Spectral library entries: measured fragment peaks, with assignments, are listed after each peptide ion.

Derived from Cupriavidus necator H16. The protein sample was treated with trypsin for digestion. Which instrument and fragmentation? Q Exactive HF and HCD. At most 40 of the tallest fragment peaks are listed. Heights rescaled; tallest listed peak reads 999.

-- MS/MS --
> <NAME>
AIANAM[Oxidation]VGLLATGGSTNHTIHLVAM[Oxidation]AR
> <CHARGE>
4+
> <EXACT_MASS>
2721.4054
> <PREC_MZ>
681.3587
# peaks
1068.074 (232) = y(21)^2 | 1027.574 (127) = y(9)
1018.539 (527) = y(20)^2 | 1009.532 (129) = y(20)-H2O^2
990.028 (104) = y(19)^2 | 986.541 (132) = y(20)-CH4SO^2
933.486 (475) = y(18)^2 | 924.479 (154) = y(18)-H2O^2
901.487 (122) = y(18)-CH4SO^2 | 876.944 (994) = y(17)^2
867.939 (206) = y(17)-H2O^2 | 859.445 (91)
857.456 (336) = b(9) | 844.945 (227) = y(17)-CH4SO^2
841.426 (999) = y(16)^2 | 840.431 (137) = b(9)-NH3
832.920 (143) = y(16)-NH3^2 | 832.419 (99) = y(16)-H2O^2
813.441 (280) = y(7) | 809.427 (248) = y(16)-CH4SO^2
790.902 (864) = y(15)^2 | 782.397 (93)
762.391 (299) = y(14)^2 | 758.903 (217) = y(15)-CH4SO^2
749.444 (93) = y(7)-CH4SO | 744.371 (182) = b(8)
730.391 (100) = y(14)-CH4SO^2 | 676.381 (124) = y(6)
673.332 (101) | 563.297 (176) = y(5)
561.287 (202) = y(16)^3 | 527.938 (118) = y(15)^3 13C
527.604 (101) = y(15)^3 | 464.229 (122) = y(4)
404.160 (178) = internal ANAM[Oxidation] | 372.689 (90)
333.123 (120) = internal NAM[Oxidation] | 257.124 (137) = internal ANA
256.166 (129) = b(3) | 219.080 (113) = internal AM[Oxidation]
Assignment confidence: secure, 99%

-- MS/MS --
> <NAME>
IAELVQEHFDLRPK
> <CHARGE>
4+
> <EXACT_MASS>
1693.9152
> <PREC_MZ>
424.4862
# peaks
1041.547 (246) = y(8) | 912.506 (349) = y(7)
869.415 (149) | 775.447 (485) = y(6)
756.330 (145) | 755.904 (177) = y(12)^2
746.900 (170) = y(12)-H2O^2 | 691.384 (914) = y(11)^2
634.841 (929) = y(10)^2 | 628.379 (318) = y(5)
617.322 (131) | 585.307 (521) = y(9)^2
576.796 (967) = y(9)-NH3^2 | 576.302 (462) = y(9)-H2O^2
573.335 (141) | 567.793 (134)
521.278 (258) = y(8)^2 | 513.351 (749) = y(4)
512.274 (182) = y(8)-H2O^2 | 456.756 (459) = y(7)^2
400.266 (150) = y(3) | 385.255 (148)
359.240 (163) | 314.171 (281) = b(3)
257.179 (423) = y(4)^2 | 244.166 (269) = y(2)
243.134 (163) = internal EL | 228.134 (158) = internal VQ
215.139 (355) = internal EL-CO | 209.732 (230)
201.087 (803) = internal AE | 197.129 (366)
185.165 (246) | 185.129 (461) = b(2)
173.092 (999) = internal AE-CO | 157.134 (674) = a(2)
155.081 (253) | 136.076 (173)
129.102 (170) = y(1)-H2O | 120.081 (212) = immonium F
Assignment confidence: secure, 99%

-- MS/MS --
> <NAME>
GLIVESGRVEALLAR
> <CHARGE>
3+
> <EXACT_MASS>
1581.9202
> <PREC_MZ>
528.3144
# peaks
1125.625 (16) | 1054.598 (26) = y(10)-NH3
941.506 (13) | 794.399 (14)
771.474 (28) = y(7) | 706.915 (458) = y(13)^2
673.396 (14) | 672.404 (25) = y(6)
650.373 (999) = y(12)^2 | 641.368 (20) = y(12)-H2O^2
606.336 (16) | 600.839 (696) = y(11)^2
591.833 (68) = y(11)-H2O^2 | 543.362 (47) = y(5)
536.318 (276) = y(10)^2 | 492.801 (46) = y(9)^2
472.325 (13) = y(4) | 359.241 (19) = y(3)
311.135 (13) | 300.156 (19) = internal VEA
284.197 (131) = b(3) | 246.156 (13) = y(2)
244.166 (13) | 239.176 (34)
233.165 (14) | 229.130 (16) = y(2)-NH3
229.118 (23) = internal VE | 213.160 (46) = internal IV
209.104 (13) | 201.124 (26) = internal VE-CO
199.181 (13) | 185.165 (111) = internal IV-CO
175.119 (88) = y(1) | 171.113 (136) = b(2)
147.113 (14) | 143.118 (276) = a(2)
136.076 (31) | 129.102 (28)
120.081 (55) | 110.072 (30)
Assignment confidence: secure, 99%